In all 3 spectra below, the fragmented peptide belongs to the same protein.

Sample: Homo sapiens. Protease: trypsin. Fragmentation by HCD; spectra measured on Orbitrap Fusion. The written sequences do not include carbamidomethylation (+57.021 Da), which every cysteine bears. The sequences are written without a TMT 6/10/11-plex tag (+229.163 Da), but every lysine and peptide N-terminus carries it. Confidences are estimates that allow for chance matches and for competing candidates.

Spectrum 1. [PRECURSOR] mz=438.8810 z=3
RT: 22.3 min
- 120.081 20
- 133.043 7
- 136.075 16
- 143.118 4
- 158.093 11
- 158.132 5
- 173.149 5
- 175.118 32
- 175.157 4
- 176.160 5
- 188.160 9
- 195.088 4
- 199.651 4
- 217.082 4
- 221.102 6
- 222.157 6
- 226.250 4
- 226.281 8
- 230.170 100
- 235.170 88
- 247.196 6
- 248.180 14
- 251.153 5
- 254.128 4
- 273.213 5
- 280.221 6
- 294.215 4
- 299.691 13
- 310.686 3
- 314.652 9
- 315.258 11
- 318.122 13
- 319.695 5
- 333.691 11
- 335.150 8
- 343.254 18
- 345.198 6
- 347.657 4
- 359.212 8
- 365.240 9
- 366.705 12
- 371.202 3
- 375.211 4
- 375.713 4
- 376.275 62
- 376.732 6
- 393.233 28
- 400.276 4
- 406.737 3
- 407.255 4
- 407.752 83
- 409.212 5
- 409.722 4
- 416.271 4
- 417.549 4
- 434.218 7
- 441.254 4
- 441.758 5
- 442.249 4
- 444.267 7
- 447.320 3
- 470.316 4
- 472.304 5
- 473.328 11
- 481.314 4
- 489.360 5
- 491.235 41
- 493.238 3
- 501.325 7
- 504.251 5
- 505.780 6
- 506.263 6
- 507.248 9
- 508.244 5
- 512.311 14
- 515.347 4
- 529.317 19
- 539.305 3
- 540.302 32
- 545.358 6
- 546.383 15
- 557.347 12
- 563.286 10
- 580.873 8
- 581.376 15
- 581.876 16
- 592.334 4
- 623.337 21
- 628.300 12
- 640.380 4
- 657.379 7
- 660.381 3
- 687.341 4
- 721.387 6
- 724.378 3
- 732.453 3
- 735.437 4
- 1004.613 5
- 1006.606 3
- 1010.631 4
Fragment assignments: y1 +R 175.12; y2 +C 335.15; y3 +V 434.22; y4 +G 491.24; y5 +H 628.30; y5++ 314.65; b1 +Y 393.23; b2 +F 540.30; b3 +M[+15.9949] 687.34; y1-NH3 158.09; y2-NH3 318.12; b3-CH4SO 623.34; a1 365.24; a2 512.31; parent-CH4SO+++ 417.55; immonium F 120.08; immonium C(cam) 133.04; immonium Y 136.08; whole tag 230.17
Best match: YFM[+15.9949]HGVCR (confidence 0.99)

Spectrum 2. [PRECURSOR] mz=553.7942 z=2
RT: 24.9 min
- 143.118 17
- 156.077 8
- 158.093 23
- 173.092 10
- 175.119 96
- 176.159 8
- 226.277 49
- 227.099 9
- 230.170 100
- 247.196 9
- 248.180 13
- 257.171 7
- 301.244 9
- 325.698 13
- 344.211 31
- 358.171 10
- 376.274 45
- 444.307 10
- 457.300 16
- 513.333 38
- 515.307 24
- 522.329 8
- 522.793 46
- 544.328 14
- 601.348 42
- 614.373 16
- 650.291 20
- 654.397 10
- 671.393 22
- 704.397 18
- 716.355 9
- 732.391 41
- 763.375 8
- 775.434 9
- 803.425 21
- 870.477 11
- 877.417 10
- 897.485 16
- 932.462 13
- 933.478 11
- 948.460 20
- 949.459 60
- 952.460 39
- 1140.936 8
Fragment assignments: y1 +R 175.12; y6 650.29; y7 +L 763.38; b1 +N 344.21; b2 +L 457.30; b3 +S 544.33; b4 +G 601.35; b5 +M 732.39; b6 +A 803.43; b7 +E 932.46; y1-NH3 158.09; y3-NH3 358.17; a5 704.40; a6 775.43; whole tag 230.17
Best match: NLSGMAER (confidence 0.99)

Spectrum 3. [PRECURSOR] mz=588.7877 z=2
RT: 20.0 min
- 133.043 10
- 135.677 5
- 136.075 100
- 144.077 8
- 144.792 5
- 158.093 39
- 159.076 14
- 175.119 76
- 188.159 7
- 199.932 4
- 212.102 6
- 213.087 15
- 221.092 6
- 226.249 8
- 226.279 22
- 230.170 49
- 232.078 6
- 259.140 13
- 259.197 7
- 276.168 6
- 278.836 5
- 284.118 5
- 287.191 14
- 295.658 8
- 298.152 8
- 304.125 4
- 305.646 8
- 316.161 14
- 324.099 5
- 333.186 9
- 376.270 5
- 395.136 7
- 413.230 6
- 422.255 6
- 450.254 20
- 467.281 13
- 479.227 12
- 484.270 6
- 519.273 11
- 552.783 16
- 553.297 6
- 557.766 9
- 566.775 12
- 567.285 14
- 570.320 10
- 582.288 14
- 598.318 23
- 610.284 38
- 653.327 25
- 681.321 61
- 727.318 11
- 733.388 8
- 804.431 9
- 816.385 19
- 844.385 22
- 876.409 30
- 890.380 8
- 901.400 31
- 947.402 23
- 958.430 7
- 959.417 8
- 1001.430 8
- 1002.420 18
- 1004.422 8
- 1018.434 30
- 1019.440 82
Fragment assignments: y1 +R 175.12; y2 +T 276.17; y3 +G 333.19; y5 +AY 567.29; y6 +C 727.32; y7 +Y 890.38; b1 +G 287.19; b2 +Y 450.25; b3 +C 610.28; b4 +A 681.32; b5 +Y 844.39; b6 +G 901.40; y1-NH3 158.09; y2-NH3 259.14; y3-NH3 316.16; y4-NH3 479.23; a1 259.20; a2 422.26; a3 582.29; a4 653.33; a5 816.39; int(GT) 159.08; int(YG) 221.09; int(YC) 324.10; int(YCA) 395.14; immonium C(cam) 133.04; immonium Y 136.08; whole tag 230.17
Best match: GYCAYGTR (confidence 0.99)

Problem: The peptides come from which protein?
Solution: E3 ubiquitin-protein ligase makorin-2 (MKRN2, Q9H000).

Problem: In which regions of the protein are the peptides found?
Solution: YFMHGVCR (10-17), GYCAYGTR (43-50), NLSGMAER (113-120).

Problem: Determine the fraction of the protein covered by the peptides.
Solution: That is 24 of 416 residues, so 6%.